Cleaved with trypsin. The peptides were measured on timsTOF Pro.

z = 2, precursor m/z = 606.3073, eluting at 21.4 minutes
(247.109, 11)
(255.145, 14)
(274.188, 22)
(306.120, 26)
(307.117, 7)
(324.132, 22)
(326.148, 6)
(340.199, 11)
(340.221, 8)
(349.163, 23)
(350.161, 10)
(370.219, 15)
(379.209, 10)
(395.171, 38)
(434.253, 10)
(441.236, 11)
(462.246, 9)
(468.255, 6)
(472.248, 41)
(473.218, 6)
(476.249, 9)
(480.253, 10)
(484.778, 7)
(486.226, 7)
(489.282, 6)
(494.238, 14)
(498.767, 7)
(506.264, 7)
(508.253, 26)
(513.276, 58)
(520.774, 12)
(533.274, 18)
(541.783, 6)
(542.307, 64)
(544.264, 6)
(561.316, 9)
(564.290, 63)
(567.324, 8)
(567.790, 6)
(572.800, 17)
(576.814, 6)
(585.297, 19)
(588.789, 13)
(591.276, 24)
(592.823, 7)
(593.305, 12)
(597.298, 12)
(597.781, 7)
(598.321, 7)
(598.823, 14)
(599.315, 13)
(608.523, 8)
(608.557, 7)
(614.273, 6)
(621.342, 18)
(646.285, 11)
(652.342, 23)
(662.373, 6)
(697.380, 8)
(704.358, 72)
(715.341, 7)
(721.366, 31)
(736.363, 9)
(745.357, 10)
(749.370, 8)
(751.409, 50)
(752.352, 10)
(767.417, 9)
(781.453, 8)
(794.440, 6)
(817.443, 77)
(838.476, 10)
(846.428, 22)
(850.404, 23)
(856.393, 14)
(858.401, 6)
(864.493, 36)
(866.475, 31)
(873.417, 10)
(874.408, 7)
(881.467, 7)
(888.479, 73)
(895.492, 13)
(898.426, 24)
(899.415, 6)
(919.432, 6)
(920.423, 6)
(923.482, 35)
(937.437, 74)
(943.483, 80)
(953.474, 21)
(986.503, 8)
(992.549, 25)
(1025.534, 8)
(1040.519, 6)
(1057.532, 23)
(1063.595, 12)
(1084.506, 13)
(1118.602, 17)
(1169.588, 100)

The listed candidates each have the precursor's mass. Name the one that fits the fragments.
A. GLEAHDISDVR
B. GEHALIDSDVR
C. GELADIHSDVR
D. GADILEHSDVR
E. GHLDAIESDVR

Best fit: B
Matched b and y ions: 5 for A, 13 for B, 7 for C, 4 for D and 4 for E.

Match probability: 0.99
Matched peaks: {"y2": 274.188, "y4": 476.249, "y5": 591.276, "y6": 704.358, "y7": 817.443, "y8": 888.479, "y9": 1025.534, "y9^2+": 513.276, "b3": 324.132, "b4": 395.171, "b5": 508.253, "b6": 621.342, "b7": 736.363, "b3-H2O": 306.120, "b9-H2O": 920.423, "precursor-H2O^2+": 597.298}